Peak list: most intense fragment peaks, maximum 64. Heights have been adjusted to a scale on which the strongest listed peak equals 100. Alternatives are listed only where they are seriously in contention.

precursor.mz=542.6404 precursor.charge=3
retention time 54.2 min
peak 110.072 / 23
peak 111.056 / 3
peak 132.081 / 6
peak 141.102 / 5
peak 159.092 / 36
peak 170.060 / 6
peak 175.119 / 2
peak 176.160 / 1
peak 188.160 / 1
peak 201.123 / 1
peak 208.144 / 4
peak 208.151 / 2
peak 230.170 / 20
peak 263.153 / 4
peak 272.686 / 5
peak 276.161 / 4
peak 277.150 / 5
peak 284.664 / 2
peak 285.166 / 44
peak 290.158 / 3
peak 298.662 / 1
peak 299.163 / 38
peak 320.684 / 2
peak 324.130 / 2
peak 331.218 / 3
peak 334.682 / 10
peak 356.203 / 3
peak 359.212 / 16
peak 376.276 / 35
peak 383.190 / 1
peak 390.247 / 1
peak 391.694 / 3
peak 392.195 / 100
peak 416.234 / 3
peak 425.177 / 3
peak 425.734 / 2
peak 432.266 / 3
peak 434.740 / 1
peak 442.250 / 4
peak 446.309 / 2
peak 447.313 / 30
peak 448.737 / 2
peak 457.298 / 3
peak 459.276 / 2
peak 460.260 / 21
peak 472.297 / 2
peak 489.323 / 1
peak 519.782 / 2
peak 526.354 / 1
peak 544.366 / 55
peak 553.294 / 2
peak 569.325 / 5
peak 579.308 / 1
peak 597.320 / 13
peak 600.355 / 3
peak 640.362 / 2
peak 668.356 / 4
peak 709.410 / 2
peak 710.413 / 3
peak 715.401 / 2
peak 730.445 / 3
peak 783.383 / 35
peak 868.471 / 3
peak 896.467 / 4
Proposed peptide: (tmt)-ETHADLWPAK(tmt) (prob. 0.99)
Theoretical neutral mass: 1624.8979 Da | Intensity explained: 79% | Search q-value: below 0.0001 | Source protein: Coatomer subunit beta' (COPB2, P35606) | Observed mass: 1624.899 Da | Order taken from the database: none
Peaks accounted for: y_1 (376.276); y_2 (447.313); y_3 (544.366); y_3²⁺ (272.686); y_4 (730.445); b_1 (359.212); b_2 (460.260); b_3 (597.320); b_3²⁺ (299.163); b_4 (668.356); b_4²⁺ (334.682); b_5 (783.383); b_5²⁺ (392.195); b_6 (896.467); b_6²⁺ (448.737); y_3-H2O (526.354); b_2-H2O (442.250); b_3-H2O (579.308); b_3-H2O²⁺ (290.158); b_5-H2O²⁺ (383.190); a_1 (331.218); a_2 (432.266); a_3 (569.325); a_4 (640.362); a_6 (868.471); internal-HAD (324.130); internal-THAD (425.177); H immonium (110.072); W immonium (159.092); cleaved tag (230.170)

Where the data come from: Source species: Homo sapiens. Sample details: run type: fraction series; material: cells; fraction: 4. Enzyme: trypsin. Instrument and fragmentation method: Q Exactive HF, HCD.